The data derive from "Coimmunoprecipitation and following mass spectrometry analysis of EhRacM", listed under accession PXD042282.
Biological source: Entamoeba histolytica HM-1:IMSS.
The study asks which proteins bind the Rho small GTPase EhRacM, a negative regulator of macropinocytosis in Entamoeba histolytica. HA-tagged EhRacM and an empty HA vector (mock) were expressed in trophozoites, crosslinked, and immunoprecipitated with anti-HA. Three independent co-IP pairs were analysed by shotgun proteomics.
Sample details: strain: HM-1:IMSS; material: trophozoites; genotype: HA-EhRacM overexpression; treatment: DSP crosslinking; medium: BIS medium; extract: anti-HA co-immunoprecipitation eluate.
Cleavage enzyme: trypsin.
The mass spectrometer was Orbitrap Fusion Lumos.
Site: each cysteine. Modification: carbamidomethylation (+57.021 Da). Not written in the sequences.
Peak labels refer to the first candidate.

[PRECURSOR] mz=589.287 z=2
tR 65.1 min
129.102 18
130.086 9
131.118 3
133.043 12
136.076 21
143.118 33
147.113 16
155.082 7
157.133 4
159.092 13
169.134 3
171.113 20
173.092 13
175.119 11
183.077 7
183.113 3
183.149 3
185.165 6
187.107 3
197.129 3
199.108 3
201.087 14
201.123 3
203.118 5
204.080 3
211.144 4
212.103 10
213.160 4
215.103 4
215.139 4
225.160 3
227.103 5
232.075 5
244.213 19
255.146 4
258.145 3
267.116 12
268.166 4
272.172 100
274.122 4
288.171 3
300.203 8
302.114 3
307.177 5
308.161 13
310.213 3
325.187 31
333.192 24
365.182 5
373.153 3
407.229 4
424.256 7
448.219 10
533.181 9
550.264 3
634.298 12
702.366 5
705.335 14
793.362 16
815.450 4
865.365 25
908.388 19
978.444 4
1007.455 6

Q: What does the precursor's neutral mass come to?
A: 1176.559 Da. Working: subtract the proton mass 1.00728 from the m/z, then multiply by 2.

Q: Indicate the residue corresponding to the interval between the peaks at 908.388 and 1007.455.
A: With a residue mass of 99.068, valine (V) matches the gap of 99.067.

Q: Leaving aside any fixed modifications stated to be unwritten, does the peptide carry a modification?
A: None to report.

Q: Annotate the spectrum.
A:
175.119,y1
272.172,y2
550.264,y4
793.362,y6
908.388,y7
1007.455,y8
171.113,b2
255.146,y2-NH3
143.118,a2
136.076,Y immonium
159.092,W immonium

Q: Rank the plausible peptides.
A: GLVDGWYDPR
Confidence: very strong
Other candidates: n/a

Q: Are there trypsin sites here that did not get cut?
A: There are none.